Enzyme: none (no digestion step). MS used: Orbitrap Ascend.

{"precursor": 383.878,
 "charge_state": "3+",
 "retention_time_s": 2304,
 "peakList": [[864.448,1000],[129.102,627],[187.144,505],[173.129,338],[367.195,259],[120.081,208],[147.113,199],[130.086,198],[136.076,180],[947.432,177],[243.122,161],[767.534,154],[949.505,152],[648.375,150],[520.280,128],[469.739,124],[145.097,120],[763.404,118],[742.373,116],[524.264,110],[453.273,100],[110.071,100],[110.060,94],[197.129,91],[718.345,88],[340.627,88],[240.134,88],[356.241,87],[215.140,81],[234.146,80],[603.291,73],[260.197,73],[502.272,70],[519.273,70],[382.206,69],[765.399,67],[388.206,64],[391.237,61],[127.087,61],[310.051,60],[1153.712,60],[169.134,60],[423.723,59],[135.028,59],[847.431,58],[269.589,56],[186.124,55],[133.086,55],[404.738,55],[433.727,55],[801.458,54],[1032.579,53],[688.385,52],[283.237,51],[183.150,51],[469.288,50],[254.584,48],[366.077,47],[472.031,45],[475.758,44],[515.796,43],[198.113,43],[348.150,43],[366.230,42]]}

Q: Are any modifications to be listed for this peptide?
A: Modifications to report: none.

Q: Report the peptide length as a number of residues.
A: The peptide has 10 residues.

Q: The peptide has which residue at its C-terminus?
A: K, that is, lysine.

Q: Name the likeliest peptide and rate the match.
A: ATITDKEMLK, probability 99%

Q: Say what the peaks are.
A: {"147.11": "y1", "260.20": "y2", "391.24": "y3", "520.28": "y4", "648.38": "y5", "763.40": "y6", "382.21": "y6²⁺", "864.45": "y7", "129.10": "y1-H2O", "130.09": "y1-NH3", "502.27": "y4-H2O", "847.43": "y7-NH3", "423.72": "y7-H2O²⁺", "145.10": "a2"}

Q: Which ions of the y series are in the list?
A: y1, y2, y3, y4, y5, y6 and y7.

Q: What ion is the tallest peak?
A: It is y7 at m/z 864.448: the last 7 residues (TDKEMLK), charge 1+.

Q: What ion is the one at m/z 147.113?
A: The peak at m/z 147.113 belongs to y1, i.e. the last residue (K), charge 1+.